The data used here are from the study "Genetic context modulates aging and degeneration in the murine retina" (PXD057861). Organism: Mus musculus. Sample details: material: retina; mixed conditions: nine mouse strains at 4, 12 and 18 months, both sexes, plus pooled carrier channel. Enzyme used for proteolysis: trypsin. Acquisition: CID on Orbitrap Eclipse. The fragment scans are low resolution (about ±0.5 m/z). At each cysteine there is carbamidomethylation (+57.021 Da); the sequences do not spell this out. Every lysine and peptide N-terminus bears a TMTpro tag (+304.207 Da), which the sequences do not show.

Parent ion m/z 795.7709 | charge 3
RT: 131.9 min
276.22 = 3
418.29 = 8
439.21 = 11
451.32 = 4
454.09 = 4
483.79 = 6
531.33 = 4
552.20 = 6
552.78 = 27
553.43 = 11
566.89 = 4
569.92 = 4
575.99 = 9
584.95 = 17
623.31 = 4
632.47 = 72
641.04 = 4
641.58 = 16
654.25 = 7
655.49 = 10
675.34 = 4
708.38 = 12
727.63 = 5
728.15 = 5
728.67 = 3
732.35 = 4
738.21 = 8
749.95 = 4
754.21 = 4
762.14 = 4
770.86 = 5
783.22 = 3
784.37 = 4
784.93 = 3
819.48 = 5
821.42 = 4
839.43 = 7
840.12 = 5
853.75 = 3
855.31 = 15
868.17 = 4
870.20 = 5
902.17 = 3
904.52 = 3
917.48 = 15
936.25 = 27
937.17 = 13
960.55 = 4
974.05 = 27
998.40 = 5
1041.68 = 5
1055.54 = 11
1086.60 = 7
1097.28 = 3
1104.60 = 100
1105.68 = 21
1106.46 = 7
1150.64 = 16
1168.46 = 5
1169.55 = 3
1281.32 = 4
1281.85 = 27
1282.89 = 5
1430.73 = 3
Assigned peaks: 1104.60 (y10+) | 632.47 (b10-H2O++) | 552.78 (y10++) | 1281.85 (b10+) | 974.05 (b17++) | 1105.68 (y10+ 13C) | 584.95 (b9++) | 641.58 (b10++) | 1150.64 (b9-H2O+) | 917.48 (b16++) | 708.38 (y6+) | 439.21 (y3+) | 1055.54 (b18++) | 418.29 (b1+) | 839.43 (b14++) | 1086.60 (y10-H2O+) | 1282.89 (b10+ 13C) | 1168.46 (b9+) | 819.48 (b6+) | 821.42 (y7+) | 868.17 (b15++) | 531.33 (b2+) | 675.34 (b4+) | 276.22 (y2+) | 1169.55 (b9+ 13C)
Candidate sequences:
#1 IIGSSGFDSIPADLGVLYTR	high
PTMs: only the fixed ones | Precursor mass error: -0.1 ppm | Species: Mus musculus | Measured neutral mass: 2384.291 Da | Peptide ends: one end was not made by the enzyme | Order taken from the database: G3-S4, S5-G6, F7-S9, P11-D13, T19-R20